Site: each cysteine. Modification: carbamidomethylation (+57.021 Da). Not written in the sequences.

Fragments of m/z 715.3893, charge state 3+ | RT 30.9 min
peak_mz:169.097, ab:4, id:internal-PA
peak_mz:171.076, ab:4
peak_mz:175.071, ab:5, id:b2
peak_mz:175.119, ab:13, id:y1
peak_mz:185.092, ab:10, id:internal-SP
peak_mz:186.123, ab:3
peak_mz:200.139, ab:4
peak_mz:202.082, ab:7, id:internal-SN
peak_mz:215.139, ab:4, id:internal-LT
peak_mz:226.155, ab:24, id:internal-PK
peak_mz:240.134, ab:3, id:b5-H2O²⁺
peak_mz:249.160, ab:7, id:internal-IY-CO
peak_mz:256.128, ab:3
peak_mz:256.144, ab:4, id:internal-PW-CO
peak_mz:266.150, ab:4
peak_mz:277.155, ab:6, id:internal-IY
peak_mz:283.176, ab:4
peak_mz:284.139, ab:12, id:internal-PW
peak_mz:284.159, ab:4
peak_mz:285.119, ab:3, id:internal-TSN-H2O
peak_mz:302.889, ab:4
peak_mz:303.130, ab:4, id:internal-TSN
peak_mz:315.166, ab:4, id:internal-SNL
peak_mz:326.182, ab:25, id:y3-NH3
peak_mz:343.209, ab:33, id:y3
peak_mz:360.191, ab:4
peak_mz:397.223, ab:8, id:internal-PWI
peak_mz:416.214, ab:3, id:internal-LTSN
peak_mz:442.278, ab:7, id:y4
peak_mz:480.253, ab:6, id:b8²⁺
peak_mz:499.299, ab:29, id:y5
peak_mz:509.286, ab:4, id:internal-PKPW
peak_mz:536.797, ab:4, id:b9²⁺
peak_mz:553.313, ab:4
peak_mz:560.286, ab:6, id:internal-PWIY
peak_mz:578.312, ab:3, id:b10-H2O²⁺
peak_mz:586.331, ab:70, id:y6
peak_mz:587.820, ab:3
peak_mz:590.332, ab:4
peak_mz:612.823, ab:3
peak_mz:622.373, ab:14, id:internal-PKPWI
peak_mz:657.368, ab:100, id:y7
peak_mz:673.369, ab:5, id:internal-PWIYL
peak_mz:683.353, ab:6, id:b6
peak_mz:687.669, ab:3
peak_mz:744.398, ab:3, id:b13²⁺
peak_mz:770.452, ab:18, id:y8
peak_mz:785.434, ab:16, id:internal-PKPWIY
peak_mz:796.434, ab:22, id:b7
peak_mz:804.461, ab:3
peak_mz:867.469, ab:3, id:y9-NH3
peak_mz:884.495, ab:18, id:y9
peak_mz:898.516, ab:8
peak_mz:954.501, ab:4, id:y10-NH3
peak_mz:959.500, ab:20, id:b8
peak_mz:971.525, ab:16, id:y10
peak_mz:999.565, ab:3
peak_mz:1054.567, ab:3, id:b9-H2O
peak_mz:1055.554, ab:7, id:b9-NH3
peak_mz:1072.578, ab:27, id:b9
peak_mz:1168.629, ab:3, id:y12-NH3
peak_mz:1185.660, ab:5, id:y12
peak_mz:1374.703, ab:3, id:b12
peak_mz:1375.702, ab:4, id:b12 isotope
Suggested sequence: SSPKPWIYLTSNLASGVPAR (confidence 99%)
Modifications: none
Matched intensity: 90%
Bonds covered: 14 of 19
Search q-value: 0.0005
Protein's organism: Mus musculus
Order taken from the database: P3-W6, P18-A19

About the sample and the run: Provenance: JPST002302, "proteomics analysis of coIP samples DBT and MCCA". The biological source of the sample is Mus musculus. The sample: treatment: IgG control pull-down. Protein digestion was performed with trypsin. Note that the data were acquired on Q Exactive with HCD fragmentation.